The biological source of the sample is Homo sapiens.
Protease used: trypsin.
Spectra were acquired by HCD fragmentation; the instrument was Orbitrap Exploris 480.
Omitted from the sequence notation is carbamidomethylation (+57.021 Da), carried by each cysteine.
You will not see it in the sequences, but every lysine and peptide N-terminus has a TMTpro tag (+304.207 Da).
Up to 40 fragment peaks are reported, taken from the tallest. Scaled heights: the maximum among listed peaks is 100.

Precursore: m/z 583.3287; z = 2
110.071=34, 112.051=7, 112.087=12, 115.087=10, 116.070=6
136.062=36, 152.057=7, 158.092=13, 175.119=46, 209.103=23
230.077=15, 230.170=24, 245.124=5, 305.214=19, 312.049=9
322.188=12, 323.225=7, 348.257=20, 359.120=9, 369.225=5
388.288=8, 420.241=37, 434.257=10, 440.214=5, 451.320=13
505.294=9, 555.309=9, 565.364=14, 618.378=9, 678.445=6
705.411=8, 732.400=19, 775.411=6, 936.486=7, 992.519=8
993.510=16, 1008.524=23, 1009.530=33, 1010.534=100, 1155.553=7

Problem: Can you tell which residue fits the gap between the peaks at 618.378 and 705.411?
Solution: The two peaks differ by 87.033; this matches serine (S), residue mass 87.032.

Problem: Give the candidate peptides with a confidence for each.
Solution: EALSAQSR, near certain

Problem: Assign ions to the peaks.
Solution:
- y1, 175.119
- cleaved tag, 305.214
- y7, 732.400
- y1-NH3, 158.092
- R-NH3 immonium, 112.087
- b1, 434.257
- b3, 618.378
- b2, 505.294
- b4, 705.411
- y2-NH3, 245.124